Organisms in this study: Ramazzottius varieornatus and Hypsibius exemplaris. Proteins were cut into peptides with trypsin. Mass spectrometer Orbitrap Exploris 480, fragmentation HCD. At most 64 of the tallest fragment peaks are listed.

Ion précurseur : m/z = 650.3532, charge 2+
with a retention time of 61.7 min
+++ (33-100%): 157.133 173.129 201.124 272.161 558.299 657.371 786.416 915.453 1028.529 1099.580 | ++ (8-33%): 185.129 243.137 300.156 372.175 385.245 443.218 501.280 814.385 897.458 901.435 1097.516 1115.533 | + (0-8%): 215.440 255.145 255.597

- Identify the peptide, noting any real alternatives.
  #1 SIAIEEVGGATPR, 0.90

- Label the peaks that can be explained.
  157.133  internal IA-CO
173.129  a2
185.129  internal IA
201.124  b2
243.137  internal IE
255.145  y2-NH3
272.161  b3
385.245  b4
443.218  internal AIEE
501.280  y5
558.299  y6
657.371  y7
786.416  y8
915.453  y9
1028.529  b11
1099.580  y11

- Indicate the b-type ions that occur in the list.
  b2, b3, b4 and b11.